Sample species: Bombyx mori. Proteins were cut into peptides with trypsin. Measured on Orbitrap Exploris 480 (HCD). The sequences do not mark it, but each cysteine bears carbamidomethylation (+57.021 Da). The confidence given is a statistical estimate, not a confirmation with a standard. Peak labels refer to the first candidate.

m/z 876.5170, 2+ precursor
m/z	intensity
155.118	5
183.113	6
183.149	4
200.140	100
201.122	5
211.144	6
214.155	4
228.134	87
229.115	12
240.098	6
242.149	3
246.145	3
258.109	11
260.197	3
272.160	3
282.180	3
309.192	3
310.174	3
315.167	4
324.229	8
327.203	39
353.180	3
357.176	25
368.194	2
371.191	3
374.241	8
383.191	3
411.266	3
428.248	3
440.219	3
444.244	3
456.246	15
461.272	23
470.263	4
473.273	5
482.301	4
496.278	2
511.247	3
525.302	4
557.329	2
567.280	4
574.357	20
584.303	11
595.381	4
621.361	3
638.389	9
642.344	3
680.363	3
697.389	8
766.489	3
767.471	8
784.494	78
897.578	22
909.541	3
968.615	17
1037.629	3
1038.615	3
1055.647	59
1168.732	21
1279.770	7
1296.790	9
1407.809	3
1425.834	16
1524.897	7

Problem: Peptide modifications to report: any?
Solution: No modification to report.

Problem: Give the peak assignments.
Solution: 260.197: y2; 374.241: y3; 461.272: y4; 574.357: y5; 784.494: y7; 897.578: y8; 968.615: y9; 1055.647: y10; 1168.732: y11; 1296.790: y12; 1425.834: y13; 1524.897: y14; 228.134: b2; 327.203: b3; 456.246: b4; 584.303: b5; 697.389: b6; 444.244: y4-NH3; 557.329: y5-NH3; 766.489: y7-H2O; 767.471: y7-NH3; 1037.629: y10-H2O; 1038.615: y10-NH3; 1279.770: y12-NH3; 309.192: b3-H2O; 310.174: b3-NH3; 567.280: b5-NH3; 680.363: b6-NH3; 200.140: a2; 428.248: a4; 183.113: internal-IS-H2O; 183.149: internal-LP-CO; 201.122: internal-IS; 211.144: internal-LP; 214.155: internal-QI-CO; 240.098: internal-EQ-H2O; 242.149: internal-QI; 258.109: internal-EQ; 272.160: internal-ISA; 282.180: internal-ALP; 315.167: internal-LSN; 324.229: internal-LPI; 353.180: internal-EQI-H2O; 357.176: internal-VEQ; 371.191: internal-EQI; 470.263: internal-IVEQ; 525.302: internal-PILSN; 638.389: internal-PILSNL

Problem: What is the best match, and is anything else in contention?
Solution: NIVEQISALPILSNLK, secure

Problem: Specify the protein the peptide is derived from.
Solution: Apolipophorins (A0A8R2AHC4), residues 2579 to 2594; the same sequence is also encoded elsewhere (other genes: 2).